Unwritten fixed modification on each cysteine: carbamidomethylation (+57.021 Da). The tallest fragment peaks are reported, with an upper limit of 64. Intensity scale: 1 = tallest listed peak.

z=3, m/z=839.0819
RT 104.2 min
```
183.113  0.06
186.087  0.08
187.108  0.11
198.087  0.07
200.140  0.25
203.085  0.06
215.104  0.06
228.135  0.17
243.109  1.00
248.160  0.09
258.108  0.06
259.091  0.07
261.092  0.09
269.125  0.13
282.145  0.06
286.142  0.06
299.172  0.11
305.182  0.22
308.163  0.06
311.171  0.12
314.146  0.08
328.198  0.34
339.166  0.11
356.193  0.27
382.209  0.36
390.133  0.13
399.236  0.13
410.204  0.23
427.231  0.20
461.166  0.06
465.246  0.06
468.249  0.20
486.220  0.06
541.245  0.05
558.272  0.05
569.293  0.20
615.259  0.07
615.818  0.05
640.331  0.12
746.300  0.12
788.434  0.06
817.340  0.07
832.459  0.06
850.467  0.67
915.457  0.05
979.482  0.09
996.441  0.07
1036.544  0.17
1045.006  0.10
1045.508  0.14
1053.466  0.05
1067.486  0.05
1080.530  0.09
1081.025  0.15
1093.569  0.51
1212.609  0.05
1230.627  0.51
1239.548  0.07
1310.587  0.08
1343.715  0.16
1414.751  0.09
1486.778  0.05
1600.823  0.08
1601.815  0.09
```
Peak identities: internal AN at 186.087, internal VD-CO at 187.108, internal NL-CO at 200.140, internal AM at 203.085, internal VD at 215.104, internal NL at 228.135, b_3 at 243.109, y_2 at 248.160, internal DAA at 258.108, internal EE at 259.091, internal ME at 261.092, internal VDA at 286.142, internal ANL at 299.172, y_3 at 305.182, a_4 at 328.198, b_4-NH3 at 339.166, b_4 at 356.193, internal MEE at 390.133, a_5 at 399.236, b_5-NH3 at 410.204, b_5 at 427.231, y_4 at 468.249, b_6-NH3 at 541.245, b_6 at 558.272, y_5 at 569.293, y_11²⁺ at 615.818, y_6 at 640.331, y_8-H2O at 832.459, y_8 at 850.467, y_18²⁺ at 979.482, y_9 at 1036.544, y_19²⁺ at 1045.006, y_19²⁺ 13C at 1045.508, y_20²⁺ at 1080.530, y_20²⁺ 13C at 1081.025, y_10 at 1093.569, y_11-H2O at 1212.609, y_11 at 1230.627, y_12 at 1343.715, y_13 at 1414.751, y_15 at 1600.823, y_15 13C at 1601.815
Assignment: GANLAMEEVDAAIHGWPLATYGTK
Reliability: high, 99%
Mods: none
Molecular formula: C112H171N29O35S
Bonds covered: 16 of 23
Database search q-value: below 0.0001

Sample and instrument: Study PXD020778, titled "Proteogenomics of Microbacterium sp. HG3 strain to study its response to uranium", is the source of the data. Organism: Microbacterium sp. Experimental condition: strain: HG3. Proteolytic enzyme: trypsin. Note that the instrument was Q Exactive HF.